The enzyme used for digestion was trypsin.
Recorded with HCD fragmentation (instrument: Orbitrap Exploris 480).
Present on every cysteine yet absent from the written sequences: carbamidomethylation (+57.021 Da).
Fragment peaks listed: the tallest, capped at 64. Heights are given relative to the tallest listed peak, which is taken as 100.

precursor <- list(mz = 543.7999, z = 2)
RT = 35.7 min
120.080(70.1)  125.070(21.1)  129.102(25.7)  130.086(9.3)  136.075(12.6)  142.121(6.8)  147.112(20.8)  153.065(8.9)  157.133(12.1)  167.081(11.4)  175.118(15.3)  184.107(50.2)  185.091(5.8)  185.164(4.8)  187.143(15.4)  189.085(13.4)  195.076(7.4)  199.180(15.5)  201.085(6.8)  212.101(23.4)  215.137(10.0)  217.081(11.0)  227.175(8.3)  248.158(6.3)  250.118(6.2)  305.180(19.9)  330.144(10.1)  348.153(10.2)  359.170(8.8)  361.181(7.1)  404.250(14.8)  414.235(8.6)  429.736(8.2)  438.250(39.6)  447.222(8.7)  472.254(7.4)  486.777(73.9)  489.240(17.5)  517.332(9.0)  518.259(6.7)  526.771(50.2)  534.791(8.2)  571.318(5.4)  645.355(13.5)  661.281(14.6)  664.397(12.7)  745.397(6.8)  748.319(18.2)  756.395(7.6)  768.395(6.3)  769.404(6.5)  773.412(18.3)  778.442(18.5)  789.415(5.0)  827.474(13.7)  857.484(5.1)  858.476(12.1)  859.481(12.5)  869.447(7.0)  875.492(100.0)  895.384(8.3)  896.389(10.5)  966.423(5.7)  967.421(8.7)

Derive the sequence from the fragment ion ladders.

A neutral mass of 1085.585 Da follows from the precursor at m/z 543.7999 with charge 2+.

y ladder, read from the C-terminal end, beginning with water plus a proton (19.018):
y1 147.112: +128.094 = K
y2 248.158: +101.046 = T
y3 305.180: +57.022 = G
y4 404.250: +99.070 = V
y5 517.332: +113.082 = L/I
y6 664.397: +147.065 = F
y7 778.442: +114.045 = N
y8 875.492: +97.050 = P
Intact peptide (MH+) less the final y ion: 211.10 = a gap that may be N + P (this step gives no order)

Reading, N- to C-terminus: <211.10>PNFLVGTK (unresolved stretches are given as masses). Each L may be isoleucine.

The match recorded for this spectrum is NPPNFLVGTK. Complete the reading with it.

The gap of 211.10 is NP, calculated 211.096.
Calculated mass 1085.587 Da; observed 1085.585 Da.

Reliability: 99%
Marked peaks:
F immonium: 120.080
y1-H2O: 129.102
y1-NH3: 130.086
y1: 147.112
a2: 184.107
b2-NH3: 195.076
b2: 212.101
y2: 248.158
y3: 305.180
internal PNF: 359.170
y4: 404.250
y8-NH3^2: 429.736
y8^2: 438.250
internal PNFL: 472.254
y9^2: 486.777
y5: 517.332
prec-H2O^2: 534.791
internal PNFLV: 571.318
y6: 664.397
y7: 778.442
y8-H2O: 857.484
y8-NH3: 858.476
y8-NH3 isotope: 859.481
y8: 875.492